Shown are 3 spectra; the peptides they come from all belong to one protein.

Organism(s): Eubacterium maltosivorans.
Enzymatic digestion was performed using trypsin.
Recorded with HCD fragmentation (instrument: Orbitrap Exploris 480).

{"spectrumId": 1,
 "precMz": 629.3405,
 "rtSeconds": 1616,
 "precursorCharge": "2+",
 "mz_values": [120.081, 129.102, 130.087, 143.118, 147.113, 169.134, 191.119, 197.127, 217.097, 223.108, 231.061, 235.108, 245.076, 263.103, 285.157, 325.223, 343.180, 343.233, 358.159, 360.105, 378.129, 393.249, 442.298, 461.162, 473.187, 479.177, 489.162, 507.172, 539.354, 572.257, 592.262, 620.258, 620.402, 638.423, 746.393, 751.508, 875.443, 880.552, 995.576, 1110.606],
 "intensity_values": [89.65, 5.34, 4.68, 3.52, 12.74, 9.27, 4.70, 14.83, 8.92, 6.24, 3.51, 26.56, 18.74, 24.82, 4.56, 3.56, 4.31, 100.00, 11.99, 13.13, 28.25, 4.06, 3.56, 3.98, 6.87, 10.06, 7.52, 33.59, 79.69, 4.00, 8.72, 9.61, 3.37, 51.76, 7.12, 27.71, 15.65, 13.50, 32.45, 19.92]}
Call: FDDEIVPVPVK [secure]
Peak identities:
120.081: Imm-F
129.102: y(1)-H2O+
130.087: y(1)-NH3+
147.113: y(1)+
169.134: int VP-CO
197.127: int VP
231.061: int DD
235.108: a(2)+
245.076: int DE
263.103: b(2)+
325.223: y(3)-H2O+
343.233: y(3)+
358.159: int DEI
360.105: int DDE
378.129: b(3)+
393.249: int VPVP
442.298: y(4)+
473.187: int DDEI
479.177: a(4)+
489.162: b(4)-H2O+
507.172: b(4)+
539.354: y(5)+
592.262: a(5)+
620.258: b(5)+
638.423: y(6)+
751.508: y(7)+
880.552: y(8)+
995.576: y(9)+
1110.606: y(10)+

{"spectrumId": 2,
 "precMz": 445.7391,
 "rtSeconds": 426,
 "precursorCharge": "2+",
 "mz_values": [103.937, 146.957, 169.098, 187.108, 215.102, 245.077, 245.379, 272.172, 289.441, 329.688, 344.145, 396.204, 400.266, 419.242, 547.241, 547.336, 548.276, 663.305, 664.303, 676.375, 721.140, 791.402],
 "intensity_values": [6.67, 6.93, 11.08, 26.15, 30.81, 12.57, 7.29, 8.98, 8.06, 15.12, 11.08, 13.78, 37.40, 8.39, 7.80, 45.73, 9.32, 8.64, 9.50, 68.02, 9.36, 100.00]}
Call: VDEFPRK [secure]
Peak identities:
187.108: a(2)+
215.102: b(2)+
245.077: int DE
329.688: y(5)-H2O++
344.145: b(3)+
396.204: y(6)++
400.266: y(3)+
547.336: y(4)+
676.375: y(5)+
791.402: y(6)+

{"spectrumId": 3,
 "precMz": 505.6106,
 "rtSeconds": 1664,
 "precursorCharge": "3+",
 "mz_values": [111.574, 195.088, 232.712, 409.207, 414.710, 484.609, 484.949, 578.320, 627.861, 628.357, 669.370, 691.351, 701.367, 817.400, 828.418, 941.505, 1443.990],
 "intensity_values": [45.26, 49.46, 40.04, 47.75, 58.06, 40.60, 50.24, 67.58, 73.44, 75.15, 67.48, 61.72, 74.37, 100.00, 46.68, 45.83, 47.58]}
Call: IM[Oxidation]VTLLHEMQKR [secure]
Peak identities:
414.710: y(6)++
578.320: y(9)++
627.861: y(10)++
628.357: y(10)++ iso1
669.370: y(11)-CH4SO++
691.351: y(5)+
701.367: y(11)++
828.418: y(6)+
941.505: y(7)+

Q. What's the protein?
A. Acetyl-CoA acetyltransferase (CPZ25_015195, A0A4V1GMA6).

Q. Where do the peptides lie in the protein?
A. FDDEIVPVPVK (196-206), VDEFPRK (216-222), IMVTLLHEMQKR (358-369).

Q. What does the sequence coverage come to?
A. The peptides cover 30 of the 393 residues, i.e. 8%.